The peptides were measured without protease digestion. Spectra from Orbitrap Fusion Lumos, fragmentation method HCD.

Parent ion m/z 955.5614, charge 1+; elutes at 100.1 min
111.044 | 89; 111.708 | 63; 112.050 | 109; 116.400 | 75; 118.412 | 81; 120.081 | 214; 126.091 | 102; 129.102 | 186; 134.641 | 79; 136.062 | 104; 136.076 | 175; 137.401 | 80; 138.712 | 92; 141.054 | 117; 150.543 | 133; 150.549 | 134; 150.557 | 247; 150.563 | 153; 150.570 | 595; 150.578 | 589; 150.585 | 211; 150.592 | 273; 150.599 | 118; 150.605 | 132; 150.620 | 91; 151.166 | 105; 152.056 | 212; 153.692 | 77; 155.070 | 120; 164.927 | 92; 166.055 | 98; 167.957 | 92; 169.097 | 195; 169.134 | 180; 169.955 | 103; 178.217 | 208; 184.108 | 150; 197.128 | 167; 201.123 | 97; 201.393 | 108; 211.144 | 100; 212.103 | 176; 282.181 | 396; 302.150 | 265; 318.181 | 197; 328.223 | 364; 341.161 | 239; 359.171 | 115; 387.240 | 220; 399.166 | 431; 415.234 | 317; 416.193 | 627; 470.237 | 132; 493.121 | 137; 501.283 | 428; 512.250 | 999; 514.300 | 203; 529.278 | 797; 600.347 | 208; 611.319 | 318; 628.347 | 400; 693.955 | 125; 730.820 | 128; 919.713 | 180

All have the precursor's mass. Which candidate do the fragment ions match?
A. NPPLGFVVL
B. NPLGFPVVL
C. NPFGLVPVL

The answer is NPFGLVPVL, option C. Count the b and y ions that match: 1 for A, 2 for B and 6 for C.

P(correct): 99%
What each peak is: y3 (328.223), b2 (212.103), b3 (359.171), b4 (416.193), b5 (529.278), b6 (628.347), b4-NH3 (399.166), b5-NH3 (512.250), b6-NH3 (611.319), a2 (184.108), a5 (501.283), a6 (600.347), int. PFG (302.150), int. FGL (318.181), int. PFGL (415.234), int. PFGLV (514.300), imm. F (120.081)